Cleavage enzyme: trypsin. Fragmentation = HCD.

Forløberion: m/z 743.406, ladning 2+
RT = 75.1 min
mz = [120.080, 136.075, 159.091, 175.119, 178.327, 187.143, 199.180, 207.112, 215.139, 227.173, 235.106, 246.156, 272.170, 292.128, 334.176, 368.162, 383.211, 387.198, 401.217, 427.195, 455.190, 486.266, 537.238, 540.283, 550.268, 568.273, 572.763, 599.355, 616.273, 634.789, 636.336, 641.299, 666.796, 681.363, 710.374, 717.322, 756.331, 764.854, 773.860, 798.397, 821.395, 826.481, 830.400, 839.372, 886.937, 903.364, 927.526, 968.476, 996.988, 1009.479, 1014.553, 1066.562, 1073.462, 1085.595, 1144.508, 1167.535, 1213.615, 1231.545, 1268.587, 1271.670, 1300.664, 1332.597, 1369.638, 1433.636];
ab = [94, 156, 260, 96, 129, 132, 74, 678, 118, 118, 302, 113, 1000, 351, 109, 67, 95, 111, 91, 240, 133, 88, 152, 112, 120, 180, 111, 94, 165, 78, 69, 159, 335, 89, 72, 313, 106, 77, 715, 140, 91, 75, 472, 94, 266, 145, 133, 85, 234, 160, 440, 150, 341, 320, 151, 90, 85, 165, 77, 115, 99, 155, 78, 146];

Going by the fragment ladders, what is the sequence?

Neutral mass 1484.797 Da (precursor m/z 743.406, 2+).

y ladder, read from the C-terminal end, beginning with water plus a proton (19.018):
y1 175.119: +156.101 = R
y2 272.170: +97.051 = P
y3 387.198: +115.028 = D
y4 486.266: +99.068 = V
y5 599.355: +113.089 = L/I
y7 826.481: +227.126 = a gap that may be A + R, or L/I + N, or Q + V (this step gives no order)
y8 927.526: +101.045 = T
y9 1014.553: +87.027 = S
y10 1085.595: +71.042 = A
y11 1271.670: +186.075 = W
Delta (MH+ - last y): 214.13 = a gap that may be L/I + T (this step gives no order)

b ladder, starting at 1.007 for a proton, read from the N-terminus:
b2 215.139: +214.132 = a gap that may be L/I + T (this step gives no order)
b3 401.217: +186.078 = W

These steps get as far as <gap 214.132>WAST<gap 227.126>LVDPR, leaving the gaps open. Read L as L or I.

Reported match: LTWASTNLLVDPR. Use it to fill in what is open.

- LT: calculated 214.132, observed 214.132
- NL: calculated 227.127, observed 227.126
The peptide's calculated mass is 1484.799 Da.

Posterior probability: 99%
Labelled peaks: 159.09 [imm W] | 175.12 [y1] | 187.14 [a2] | 215.14 [b2] | 272.17 [y2] | 383.21 [b3-18] | 387.20 [y3] | 401.22 [b3] | 486.27 [y4] | 599.36 [y5] | 636.34 [y11^2+] | 826.48 [y7] | 927.53 [y8] | 1014.55 [y9] | 1085.60 [y10] | 1271.67 [y11]
Further peaks fit a co-eluting peptide: SFGYIILTTSAGIM(+15.99)DHEEAR, 3+, precursor 743.03. Ions: 235.11 [b2] | 246.16 [y2] | 292.13 [b3] | 455.19 [b4] | 568.27 [b5] | 641.30 [y5] | 681.36 [b6] | 756.33 [y6] | 903.36 [y7] | 1073.46 [y9] | 1144.51 [y10] | 1433.64 [y13]